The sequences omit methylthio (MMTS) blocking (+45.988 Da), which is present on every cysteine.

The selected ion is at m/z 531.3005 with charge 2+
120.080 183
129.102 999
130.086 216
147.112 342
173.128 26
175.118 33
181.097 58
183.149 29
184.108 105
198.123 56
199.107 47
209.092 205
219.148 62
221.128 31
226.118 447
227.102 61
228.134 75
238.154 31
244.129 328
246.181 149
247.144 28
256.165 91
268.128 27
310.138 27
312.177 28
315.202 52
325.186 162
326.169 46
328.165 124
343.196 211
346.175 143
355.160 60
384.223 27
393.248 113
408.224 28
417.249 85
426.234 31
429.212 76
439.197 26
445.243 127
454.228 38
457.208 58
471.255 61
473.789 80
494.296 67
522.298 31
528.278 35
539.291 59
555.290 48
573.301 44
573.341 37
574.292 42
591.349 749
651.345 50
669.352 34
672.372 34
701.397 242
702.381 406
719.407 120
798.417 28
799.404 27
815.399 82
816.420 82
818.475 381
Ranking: {"DKVQPTFVK": "almost certain, 99%"}
Modifications: none; Elemental formula: C49H80N12O14; Error: -4.9 ppm; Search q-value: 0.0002; Species: Marchantia polymorpha; Order not shown by the fragments: none
Assigned peaks: y1 at 147.112, y2 at 246.181, y3 at 393.248, y4 at 494.296, y5 at 591.349, y6 at 719.407, y7 at 818.475, y8²⁺ at 473.789, b2 at 244.129, b3 at 343.196, b4 at 471.255, b6 at 669.352, b7 at 816.420, y1-H2O at 129.102, y1-NH3 at 130.086, y5-H2O at 573.341, y6-H2O at 701.397, y6-NH3 at 702.381, b2-H2O at 226.118, b2-NH3 at 227.102, b3-H2O at 325.186, b3-NH3 at 326.169, b4-NH3 at 454.228, b6-H2O at 651.345, b7-H2O at 798.417, b7-NH3 at 799.404, a3 at 315.202, precursor-H2O²⁺ at 522.298, int PT-H2O at 181.097, int PT at 199.107, int FV-CO at 219.148, int VQ at 228.134, int FV at 247.144, int PTF-H2O at 328.165, int PTF at 346.175, int VQPT at 426.234, int PTFV at 445.243, F immonium at 120.080

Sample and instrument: Organism(s): Marchantia polymorpha. Peptides were generated by digestion with trypsin. Instrument: Orbitrap Exploris 480, HCD.